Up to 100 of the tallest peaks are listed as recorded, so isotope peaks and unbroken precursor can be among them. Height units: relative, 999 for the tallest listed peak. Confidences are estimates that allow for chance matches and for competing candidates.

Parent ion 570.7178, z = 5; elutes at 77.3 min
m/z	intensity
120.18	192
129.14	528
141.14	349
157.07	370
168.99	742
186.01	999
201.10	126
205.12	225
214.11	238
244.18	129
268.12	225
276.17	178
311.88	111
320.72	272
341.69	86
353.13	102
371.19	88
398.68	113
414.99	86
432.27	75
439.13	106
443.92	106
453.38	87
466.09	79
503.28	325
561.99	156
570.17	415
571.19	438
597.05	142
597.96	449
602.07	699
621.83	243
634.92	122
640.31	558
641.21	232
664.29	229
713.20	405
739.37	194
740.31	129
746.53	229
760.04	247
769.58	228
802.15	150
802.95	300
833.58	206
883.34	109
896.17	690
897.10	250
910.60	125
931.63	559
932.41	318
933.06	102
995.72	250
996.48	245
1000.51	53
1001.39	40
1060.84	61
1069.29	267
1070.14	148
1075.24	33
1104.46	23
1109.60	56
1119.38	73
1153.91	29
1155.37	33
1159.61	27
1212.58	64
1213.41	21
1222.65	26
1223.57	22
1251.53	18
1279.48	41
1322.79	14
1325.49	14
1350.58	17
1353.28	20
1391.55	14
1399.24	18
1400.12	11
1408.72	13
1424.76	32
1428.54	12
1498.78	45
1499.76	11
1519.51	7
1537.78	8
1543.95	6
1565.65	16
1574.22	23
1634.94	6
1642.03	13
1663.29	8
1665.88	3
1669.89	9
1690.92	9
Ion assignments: [(503.28, "y4+"), (640.31, "y5+ +H"), (320.72, "y5++"), (739.37, "y6+ +V"), (443.92, "y7++ +F"), (1000.51, "y8+ +N"), (1212.58, "y10+ +IV"), (1424.76, "y12+ +PD"), (896.17, "y15++ +PIR"), (597.96, "y15+++"), (931.63, "y16++ +A"), (995.72, "y17++ +K"), (1069.29, "y18++ +F"), (802.15, "y21+++ +PAV"), (214.11, "b2+ +NV"), (157.07, "y1-H2O+"), (1109.60, "y19-H2O++"), (186.01, "a2+"), (664.29, "y17+++ or y11++"), (120.18, "imm. F"), (641.21, "y5+ M+1"), (1001.39, "y8+ M+1"), (1213.41, "y10+ M+1")]
What it could be:
- NVTMPAVFKAPIRPDIVNFVHTNLR - secure
PTMs: none
Chemical formula: C130H209N37O33S
Calculated monoisotopic mass: 2848.5534 Da
Share of listed intensity explained: 40%
Species: Xenopus laevis
Neutral mass: 2848.553 Da
Stretches of unproven order: N1-V2, T3-M4, P5-V7, P11-R13, P14-D15, I16-V17, T22-R25

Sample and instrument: The biological material was derived from Xenopus laevis. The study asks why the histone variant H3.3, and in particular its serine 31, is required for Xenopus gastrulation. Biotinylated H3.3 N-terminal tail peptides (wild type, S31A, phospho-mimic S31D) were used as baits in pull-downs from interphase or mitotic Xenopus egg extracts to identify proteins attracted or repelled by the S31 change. Sample details: material: egg extract; extract: biotinylated H3.3 N-terminal tail peptide pull-down, streptavidin beads. Digested with trypsin. MS instrument: Orbitrap Fusion | fragmentation: HCD. Low-resolution MS/MS; allow 0.5 m/z on fragment masses.